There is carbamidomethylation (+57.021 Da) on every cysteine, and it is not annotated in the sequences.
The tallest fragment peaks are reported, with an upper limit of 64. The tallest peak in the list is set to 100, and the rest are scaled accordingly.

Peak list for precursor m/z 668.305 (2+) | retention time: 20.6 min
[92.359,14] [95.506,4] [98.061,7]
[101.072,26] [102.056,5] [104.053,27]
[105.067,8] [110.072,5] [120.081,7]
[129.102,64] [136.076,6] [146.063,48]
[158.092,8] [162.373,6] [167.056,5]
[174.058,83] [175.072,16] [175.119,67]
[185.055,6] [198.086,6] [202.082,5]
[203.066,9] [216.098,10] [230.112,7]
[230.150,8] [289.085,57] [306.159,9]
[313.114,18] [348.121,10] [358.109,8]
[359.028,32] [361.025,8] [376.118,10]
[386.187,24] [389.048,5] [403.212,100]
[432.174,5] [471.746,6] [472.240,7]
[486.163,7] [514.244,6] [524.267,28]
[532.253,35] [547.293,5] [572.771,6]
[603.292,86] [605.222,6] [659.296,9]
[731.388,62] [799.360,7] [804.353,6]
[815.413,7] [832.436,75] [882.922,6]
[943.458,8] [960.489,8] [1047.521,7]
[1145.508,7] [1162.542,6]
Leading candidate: (ac)-MDSQTKAEPMR
Certainty: very strong, 99%
PTMs: acetylation on the N-terminus | Chemical formula: C53H90N16O20S2 | Cleavages seen: 10 of 10 | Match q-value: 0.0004 | Source protein: GDP-L-fucose synthase (fcl, A0ABM3EGN2) | Protein positions: 1-11 | Order taken from the database: none
Peaks accounted for: y3 (403.21) | y5 (603.29) | b1 (174.06) | y7 (832.44) | y1 (175.12) | y6 (731.39) | b2 (289.09) | a1 (146.06) | y4 (532.25) | y9(2+) (524.27) | immonium M (104.05) | immonium Q (101.07) | y3-NH3 (386.19) | int(DS-CO) (175.07) | int(SQ) (216.10) | a3 (348.12) | b3 (376.12) | parent-H2O(2+) (659.30) | y2 (306.16) | int(DS) (203.07) | y8 (960.49) | y8-NH3 (943.46) | y1-NH3 (158.09) | b3-H2O (358.11) | int(TK) (230.15) | y8-NH3(2+) (472.24) | y7-NH3 (815.41) | b4-H2O (486.16) | y9 (1047.52) | int(QT) (230.11) | int(DS-H2O) (185.06) | y10 (1162.54) | y4-H2O (514.24) | b7 (804.35) | y10-H2O(2+) (572.77) | b5 (605.22) | int(SQ-H2O) (198.09) | y8-H2O(2+) (471.75) | int(DSQT) (432.17) | immonium E (102.06)

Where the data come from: Source organism: Salmo salar. The proteins had been digested by trypsin. Spectra were acquired by HCD fragmentation; the instrument was Q Exactive.